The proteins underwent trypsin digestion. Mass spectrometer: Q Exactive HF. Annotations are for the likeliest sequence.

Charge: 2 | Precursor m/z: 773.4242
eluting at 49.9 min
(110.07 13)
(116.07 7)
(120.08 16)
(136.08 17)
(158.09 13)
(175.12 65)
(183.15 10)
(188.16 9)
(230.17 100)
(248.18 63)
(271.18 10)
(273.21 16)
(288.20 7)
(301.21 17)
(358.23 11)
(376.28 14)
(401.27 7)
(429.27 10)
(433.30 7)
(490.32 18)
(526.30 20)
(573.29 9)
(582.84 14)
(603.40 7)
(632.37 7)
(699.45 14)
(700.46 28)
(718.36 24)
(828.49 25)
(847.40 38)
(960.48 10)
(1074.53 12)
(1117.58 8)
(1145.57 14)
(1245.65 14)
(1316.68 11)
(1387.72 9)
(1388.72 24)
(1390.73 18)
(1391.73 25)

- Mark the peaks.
  175.12 (y1) | 288.20 (y2) | 699.45 (y6) | 828.49 (y7) | 1117.58 (y10) | 1245.65 (y12) | 301.21 (b1) | 358.23 (b2) | 429.27 (b3) | 718.36 (b6) | 847.40 (b7) | 960.48 (b8) | 1074.53 (b9) | 1145.57 (b10) | 158.09 (y1-NH3) | 271.18 (y2-NH3) | 273.21 (a1) | 401.27 (a3) | 230.17 (cleaved tag)

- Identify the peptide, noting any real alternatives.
  [TMT6plex]-AGASSDEINAIIR - 99%

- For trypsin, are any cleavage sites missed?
  Missed cleavages: none.

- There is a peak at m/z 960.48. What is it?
  The peak at m/z 960.48 is the ion b8, which here means the first 8 residues (AGASSDEI), charge 1+.

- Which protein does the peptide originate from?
  Phycobilisome rod linker polypeptide (Synpcc7942_1049, Q31PE0), residues 25 to 37 (other genes whose proteins hold it: 1).

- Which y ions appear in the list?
  y1, y2, y6, y7, y10 and y12.